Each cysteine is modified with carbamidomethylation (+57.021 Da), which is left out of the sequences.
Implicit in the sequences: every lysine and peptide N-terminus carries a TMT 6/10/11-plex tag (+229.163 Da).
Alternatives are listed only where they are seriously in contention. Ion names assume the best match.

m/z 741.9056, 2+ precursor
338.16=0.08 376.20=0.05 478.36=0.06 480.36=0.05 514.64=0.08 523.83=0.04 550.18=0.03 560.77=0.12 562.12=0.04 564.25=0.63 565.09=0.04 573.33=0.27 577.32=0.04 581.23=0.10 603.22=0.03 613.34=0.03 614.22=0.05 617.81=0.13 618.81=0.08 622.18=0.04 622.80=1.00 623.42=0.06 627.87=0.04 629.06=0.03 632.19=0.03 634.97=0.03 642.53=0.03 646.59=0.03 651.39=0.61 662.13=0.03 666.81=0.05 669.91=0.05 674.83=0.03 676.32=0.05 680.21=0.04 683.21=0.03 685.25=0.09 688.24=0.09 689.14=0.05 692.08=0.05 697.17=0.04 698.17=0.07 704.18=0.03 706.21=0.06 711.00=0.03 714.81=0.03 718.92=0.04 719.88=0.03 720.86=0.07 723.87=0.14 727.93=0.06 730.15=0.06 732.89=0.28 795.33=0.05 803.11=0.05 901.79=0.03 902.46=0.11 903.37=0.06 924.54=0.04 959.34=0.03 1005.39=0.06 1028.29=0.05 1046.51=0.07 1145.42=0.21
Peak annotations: y_3 +VGY (338.16), y_6 +GSV (581.23), y_7 +V (680.21), y_8 +D (795.33), y_10 +PL (1005.39), b_2 +TF (478.36), b_4 +PL (688.24), b_6 +DV (902.46), b_7 +G (959.34), b_8 +S (1046.51), b_9 +V (1145.42), precursor-H2O²⁺ (732.89), b_4 iso1 (689.14), b_6 iso1 (903.37)
Proposed sequence: TFPLDVGSVVGY
Conf.: 0.99
Molecular formula: C67[13C]4H108N13[15N]O20
Share of listed intensity explained: 21%
Organism: Mus musculus
Termini: one end was not made by the enzyme
Order not fixed by the main ion series: T1-F2, P3-L4, V10-Y12

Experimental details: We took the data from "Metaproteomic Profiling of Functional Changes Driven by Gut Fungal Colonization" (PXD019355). Species sampled: Mus musculus. Sample conditions: material: jejunal tissue. Proteolysis was carried out with trypsin. The peptide ions were fragmented by CID; the mass spectrometer was Orbitrap Fusion Lumos. Fragments were measured at unit resolution, so match them within 0.5 m/z.